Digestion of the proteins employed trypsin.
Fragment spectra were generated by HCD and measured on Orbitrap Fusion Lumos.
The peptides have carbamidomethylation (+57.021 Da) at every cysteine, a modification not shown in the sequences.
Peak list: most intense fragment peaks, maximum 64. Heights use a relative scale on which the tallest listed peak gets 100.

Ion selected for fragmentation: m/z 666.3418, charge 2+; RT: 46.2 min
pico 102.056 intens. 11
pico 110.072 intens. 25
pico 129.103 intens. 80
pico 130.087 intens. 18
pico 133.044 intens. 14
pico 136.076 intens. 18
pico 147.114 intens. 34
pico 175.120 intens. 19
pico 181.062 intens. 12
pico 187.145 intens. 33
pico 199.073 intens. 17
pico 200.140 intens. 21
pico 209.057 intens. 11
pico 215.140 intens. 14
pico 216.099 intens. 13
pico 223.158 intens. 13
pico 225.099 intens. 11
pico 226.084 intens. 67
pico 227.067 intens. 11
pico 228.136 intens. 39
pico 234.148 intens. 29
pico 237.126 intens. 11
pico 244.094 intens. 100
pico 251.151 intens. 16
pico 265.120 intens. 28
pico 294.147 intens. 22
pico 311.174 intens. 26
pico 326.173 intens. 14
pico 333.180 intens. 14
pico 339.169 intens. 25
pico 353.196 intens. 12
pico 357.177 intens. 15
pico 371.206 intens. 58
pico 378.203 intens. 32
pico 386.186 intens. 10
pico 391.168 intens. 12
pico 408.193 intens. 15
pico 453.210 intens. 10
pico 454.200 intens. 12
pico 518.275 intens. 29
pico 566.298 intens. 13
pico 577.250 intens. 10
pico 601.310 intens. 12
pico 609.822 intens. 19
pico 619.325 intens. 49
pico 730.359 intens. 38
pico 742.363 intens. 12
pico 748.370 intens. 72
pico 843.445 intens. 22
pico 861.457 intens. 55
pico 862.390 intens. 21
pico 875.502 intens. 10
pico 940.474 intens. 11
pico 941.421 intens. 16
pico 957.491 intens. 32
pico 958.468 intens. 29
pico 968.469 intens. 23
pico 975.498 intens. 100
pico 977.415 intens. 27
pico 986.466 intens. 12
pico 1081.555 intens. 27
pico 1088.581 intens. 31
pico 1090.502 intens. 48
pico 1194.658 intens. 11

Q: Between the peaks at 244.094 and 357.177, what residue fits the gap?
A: It works out to 113.083, which fits leucine or isoleucine (L/I) (residue mass 113.084).

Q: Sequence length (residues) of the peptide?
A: 11 residues.

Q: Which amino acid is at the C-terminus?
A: K = lysine.

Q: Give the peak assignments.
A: y1 +K = 147.114, y2 +S = 234.148, y3 +H = 371.206, y4 +F = 518.275, y5 +T = 619.325, y6 +E = 748.370, y7 +L = 861.457, y8 +N = 975.498, y9 +I = 1088.581, b2 +EN = 244.094, b3 +I = 357.177, y1-H2O = 129.103, y1-NH3 = 130.087, y3-H2O = 353.196, y5-H2O = 601.310, y6-H2O = 730.359, y7-H2O = 843.445, y8-H2O = 957.491, y8-NH3 = 958.468, b2-H2O = 226.084, b2-NH3 = 227.067, b3-H2O = 339.169, b4-H2O = 453.210, b4-NH3 = 454.200, b5-H2O = 566.298, a1 = 102.056, a2 = 216.099, int NI-CO = 200.140, int HS = 225.099, int NI = 228.136, int TFH = 386.186, H immonium = 110.072

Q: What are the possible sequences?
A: ENINLETFHSK (prob. 99%)